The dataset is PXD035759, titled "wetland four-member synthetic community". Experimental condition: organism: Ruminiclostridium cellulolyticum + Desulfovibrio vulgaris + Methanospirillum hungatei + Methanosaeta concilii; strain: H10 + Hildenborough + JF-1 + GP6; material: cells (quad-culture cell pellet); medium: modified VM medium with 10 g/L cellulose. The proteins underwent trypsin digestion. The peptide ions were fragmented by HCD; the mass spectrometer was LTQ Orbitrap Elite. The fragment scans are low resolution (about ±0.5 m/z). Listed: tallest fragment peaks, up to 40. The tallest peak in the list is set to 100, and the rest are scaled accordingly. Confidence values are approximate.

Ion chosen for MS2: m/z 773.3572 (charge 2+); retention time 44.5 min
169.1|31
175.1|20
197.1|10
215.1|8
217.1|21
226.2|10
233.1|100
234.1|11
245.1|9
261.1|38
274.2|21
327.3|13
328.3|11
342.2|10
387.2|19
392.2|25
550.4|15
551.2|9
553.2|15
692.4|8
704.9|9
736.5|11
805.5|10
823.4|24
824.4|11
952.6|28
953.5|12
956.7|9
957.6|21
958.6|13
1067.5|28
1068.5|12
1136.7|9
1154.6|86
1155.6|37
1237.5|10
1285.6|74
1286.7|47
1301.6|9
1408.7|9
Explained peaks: 175.1 y1 +R, 274.2 y2 +V, 387.2 y3 +I, 550.4 y4 +Y, 736.5 y5 +W, 823.4 y6 +S, 952.6 y7 +E, 1067.5 y8 +D, 1154.6 y9 +S, 1285.6 y10 +M, 261.1 b2 +M(ox)I, 392.2 b3 +M, 805.5 y6-H2O, 233.1 a2, 824.4 y6 iso1, 953.5 y7 iso1, 1068.5 y8 iso1, 1155.6 y9 iso1, 1286.7 y10 iso1
Suggested sequence: M(ox)IMSDESWYIVR
Est. probability: 95%
Alternative assignments: nothing close
Mods: oxidation on M1
Elemental formula: C68H104N16O21S2
Precursor mass error: -0.3 ppm
Share of listed intensity explained: 71%
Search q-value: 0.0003
Protein: Transcription termination/antitermination protein NusG (nusG, B8I5B4)
Location: 71-82
Species: Ruminiclostridium cellulolyticum
Measured neutral mass: 1544.700 Da